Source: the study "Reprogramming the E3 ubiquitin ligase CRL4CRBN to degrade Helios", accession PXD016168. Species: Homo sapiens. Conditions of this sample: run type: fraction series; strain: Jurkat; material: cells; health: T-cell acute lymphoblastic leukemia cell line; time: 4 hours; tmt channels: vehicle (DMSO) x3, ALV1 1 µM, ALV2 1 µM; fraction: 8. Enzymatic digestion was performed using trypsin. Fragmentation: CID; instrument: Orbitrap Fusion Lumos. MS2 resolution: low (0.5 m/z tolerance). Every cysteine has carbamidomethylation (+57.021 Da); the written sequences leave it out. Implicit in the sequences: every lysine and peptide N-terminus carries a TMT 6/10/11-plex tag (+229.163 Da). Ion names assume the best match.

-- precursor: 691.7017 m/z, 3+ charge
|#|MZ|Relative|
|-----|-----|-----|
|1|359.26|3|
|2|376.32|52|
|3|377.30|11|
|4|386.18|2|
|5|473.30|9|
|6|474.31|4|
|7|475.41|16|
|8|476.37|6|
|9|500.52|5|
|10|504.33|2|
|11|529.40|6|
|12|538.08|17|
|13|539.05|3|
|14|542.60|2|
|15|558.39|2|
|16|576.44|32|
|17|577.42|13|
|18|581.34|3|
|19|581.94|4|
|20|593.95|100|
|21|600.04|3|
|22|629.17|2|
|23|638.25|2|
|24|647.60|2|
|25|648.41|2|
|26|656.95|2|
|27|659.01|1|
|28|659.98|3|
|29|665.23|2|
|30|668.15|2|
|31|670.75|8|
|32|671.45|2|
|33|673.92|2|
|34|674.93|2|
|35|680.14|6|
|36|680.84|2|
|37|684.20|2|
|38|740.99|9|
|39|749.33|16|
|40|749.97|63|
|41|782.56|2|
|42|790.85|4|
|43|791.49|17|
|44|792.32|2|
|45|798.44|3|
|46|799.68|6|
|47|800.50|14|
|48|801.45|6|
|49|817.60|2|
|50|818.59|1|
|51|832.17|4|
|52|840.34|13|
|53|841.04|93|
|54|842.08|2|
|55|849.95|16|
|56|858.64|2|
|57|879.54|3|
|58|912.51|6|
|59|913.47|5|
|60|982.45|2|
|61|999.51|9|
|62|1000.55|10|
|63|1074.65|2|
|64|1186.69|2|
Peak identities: y1 (376.32) | y2 (475.41) | y3 (576.44) | y5 (817.60) | y7 (1074.65) | y7++ (538.08) | y8++ (581.34) | b2 (473.30) | b5 (798.44) | b6 (912.51) | b7 (999.51) | b7++ (500.52) | b11++ (749.33) | y3-H2O (558.39) | b13-H2O++ (840.34) | y1 isotope (377.30) | b2 isotope (474.31) | y2 isotope (476.37) | y3 isotope (577.42)
Call: ENPPMNSPCQITVK
Confidence: 99%
Chemical formula: C83[13C]8H151N21[15N]2O27S2
Calculated mass: 2072.0800 Da
Mass error: +1.6 ppm
Intensity explained: 34%
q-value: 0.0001
Protein: Ubiquitin carboxyl-terminal hydrolase 16 (USP16, Q9Y5T5)
Observed mass: 2072.083 Da
Stretches of unproven order: E1-N2, P3-M5, P8-C9, Q10-I11